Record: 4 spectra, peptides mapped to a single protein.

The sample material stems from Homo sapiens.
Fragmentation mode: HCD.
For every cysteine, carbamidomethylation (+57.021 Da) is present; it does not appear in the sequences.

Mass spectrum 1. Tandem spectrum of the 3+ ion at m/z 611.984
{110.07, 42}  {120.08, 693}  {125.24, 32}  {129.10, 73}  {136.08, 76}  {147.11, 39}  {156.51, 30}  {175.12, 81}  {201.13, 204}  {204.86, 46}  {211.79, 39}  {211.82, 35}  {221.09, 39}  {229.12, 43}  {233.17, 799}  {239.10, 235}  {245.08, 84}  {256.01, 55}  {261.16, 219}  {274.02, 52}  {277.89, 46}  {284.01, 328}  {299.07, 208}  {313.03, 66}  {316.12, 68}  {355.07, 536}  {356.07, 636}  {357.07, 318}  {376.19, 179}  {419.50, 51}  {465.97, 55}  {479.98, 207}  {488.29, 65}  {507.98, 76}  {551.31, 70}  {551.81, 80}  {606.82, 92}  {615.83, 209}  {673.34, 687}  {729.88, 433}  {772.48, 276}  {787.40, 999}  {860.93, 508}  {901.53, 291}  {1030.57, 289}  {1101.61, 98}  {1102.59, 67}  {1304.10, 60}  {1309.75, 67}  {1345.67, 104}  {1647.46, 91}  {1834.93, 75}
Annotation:
120.08: imm(F)
233.17: a2+
261.16: b2+
551.31: y10++
551.81: y10++ 13C
606.82: y11-H2O++
615.83: y11++
673.34: y12++
729.88: y13++
772.48: y7+
787.40: y14++
860.93: y15++
901.53: y8+
1030.57: y9+
1101.61: y10+
1345.67: y12+
Peptide call: IFDIDEAEEGVKDLKI
Assignment confidence: 0.90

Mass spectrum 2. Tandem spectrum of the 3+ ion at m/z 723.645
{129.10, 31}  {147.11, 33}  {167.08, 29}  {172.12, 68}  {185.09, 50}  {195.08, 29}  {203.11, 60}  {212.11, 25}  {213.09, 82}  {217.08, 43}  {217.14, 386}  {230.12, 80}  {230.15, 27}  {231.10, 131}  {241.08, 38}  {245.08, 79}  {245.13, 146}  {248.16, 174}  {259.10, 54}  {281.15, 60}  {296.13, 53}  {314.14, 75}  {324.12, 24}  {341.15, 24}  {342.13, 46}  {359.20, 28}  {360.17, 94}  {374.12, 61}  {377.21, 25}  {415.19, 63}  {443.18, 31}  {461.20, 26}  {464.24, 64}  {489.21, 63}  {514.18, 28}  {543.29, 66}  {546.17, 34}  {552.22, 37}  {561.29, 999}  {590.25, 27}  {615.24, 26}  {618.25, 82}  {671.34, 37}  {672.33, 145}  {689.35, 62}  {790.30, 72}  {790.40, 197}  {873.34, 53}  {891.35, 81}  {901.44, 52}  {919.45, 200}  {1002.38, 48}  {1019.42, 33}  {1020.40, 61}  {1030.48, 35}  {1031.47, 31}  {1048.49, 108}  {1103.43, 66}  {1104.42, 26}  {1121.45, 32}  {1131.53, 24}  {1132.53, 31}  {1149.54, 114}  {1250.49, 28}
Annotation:
129.10: y1-H2O+
147.11: y1+
167.08: internal PS-H2O
185.09: internal PS
203.11: internal TQ(deam)-CO
212.11: internal TQ-H2O
213.09: internal TQ(deam)-H2O
217.08: internal DT
217.14: a2+
230.12: internal TQ
230.15: y2-H2O+
231.10: internal TQ(deam)
241.08: internal EE-H2O
245.08: internal DE
245.13: b2+
248.16: y2+
259.10: internal EE
281.15: y5++
296.13: internal PSE-H2O
314.14: internal PSE
359.20: y3-H2O+
360.17: b3+
374.12: internal DEE
377.21: y3+
415.19: internal PSET
464.24: y4+
489.21: b4+
543.29: y5-H2O+
561.29: y5+
618.25: b5+
671.34: y6-H2O+
672.33: y6-NH3+
689.35: y6+
790.30: b7+
790.40: y7+
873.34: b8-H2O+
891.35: b8+
901.44: y8-H2O+
919.45: y8+
1002.38: b9-H2O+
1020.40: b9+
1030.48: y9-H2O+
1031.47: y9-NH3+
1048.49: y9+
1103.43: b10-H2O+
1104.42: b10-NH3+
1121.45: b10+
1131.53: y10-H2O+
1132.53: y10-H2O+ 13C
1149.54: y10+
1250.49: b11+
Peptide call: MLDEEGDTQ(deam)TEETQPSETK
Assignment confidence: 0.99

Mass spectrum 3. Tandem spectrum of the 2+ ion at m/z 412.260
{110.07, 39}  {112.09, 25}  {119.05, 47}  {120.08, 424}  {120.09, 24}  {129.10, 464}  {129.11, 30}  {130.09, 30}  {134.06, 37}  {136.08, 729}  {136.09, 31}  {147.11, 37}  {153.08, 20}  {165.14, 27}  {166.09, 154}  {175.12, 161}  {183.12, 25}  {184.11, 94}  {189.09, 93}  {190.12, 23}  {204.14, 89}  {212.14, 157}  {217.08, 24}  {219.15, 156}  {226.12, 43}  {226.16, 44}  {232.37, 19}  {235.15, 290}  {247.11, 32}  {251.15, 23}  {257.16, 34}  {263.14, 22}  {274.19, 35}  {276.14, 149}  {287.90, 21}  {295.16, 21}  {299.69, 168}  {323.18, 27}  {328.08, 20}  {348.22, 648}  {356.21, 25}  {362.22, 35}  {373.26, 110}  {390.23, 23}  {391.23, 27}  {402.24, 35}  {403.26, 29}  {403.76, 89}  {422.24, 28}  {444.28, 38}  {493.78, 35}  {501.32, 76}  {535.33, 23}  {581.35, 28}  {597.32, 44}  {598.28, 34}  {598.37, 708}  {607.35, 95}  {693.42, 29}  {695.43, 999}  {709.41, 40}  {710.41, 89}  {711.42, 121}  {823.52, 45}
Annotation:
112.09: imm(R-NH3)
175.12: y1+
226.12: internal PQ
226.16: b2+
257.16: y2-NH3+
274.19: y2+
299.69: y5++
323.18: internal PPQ
348.22: y6++
373.26: y3+
403.26: precursor-H2O++
403.76: precursor-NH3++
422.24: internal PPQV
501.32: y4+
581.35: y5-NH3+
598.37: y5+
695.43: y6+
823.52: precursor+
Peptide call: KPPQVVR
Assignment confidence: 0.90

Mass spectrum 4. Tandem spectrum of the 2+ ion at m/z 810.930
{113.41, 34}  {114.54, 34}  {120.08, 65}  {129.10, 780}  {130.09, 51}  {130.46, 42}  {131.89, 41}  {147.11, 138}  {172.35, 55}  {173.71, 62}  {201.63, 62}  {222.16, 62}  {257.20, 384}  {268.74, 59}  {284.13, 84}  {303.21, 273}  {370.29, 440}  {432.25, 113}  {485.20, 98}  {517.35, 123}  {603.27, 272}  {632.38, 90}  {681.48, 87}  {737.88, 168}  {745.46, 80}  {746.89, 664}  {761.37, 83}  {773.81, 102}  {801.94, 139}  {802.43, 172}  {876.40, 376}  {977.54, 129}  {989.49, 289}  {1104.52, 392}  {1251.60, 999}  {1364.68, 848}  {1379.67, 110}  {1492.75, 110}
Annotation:
120.08: imm(F)
129.10: y1-H2O+
130.09: y1-NH3+
147.11: y1+
257.20: b2+
303.21: y3+
370.29: b3+
432.25: y4+
517.35: b4+
632.38: b5+
737.88: b13++
745.46: b6+
746.89: y13++
761.37: y7+
801.94: precursor-H2O++
802.43: precursor-H2O++ 13C
876.40: y8+
989.49: y9+
1104.52: y10+
1251.60: y11+
1364.68: y12+
Peptide call: KKIFDIDEAEEGVK
Assignment confidence: 0.99

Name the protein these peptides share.
Eukaryotic translation initiation factor 2 subunit 2 (EIF2S2, P20042).

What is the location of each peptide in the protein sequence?
MLDEEGDTQTEETQPSETK (24-42), KKIFDIDEAEEGVK (86-99), IFDIDEAEEGVKDLKI (88-103), KPPQVVR (205-211).

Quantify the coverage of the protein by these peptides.
The covered part amounts to 44 of 333 residues (13%).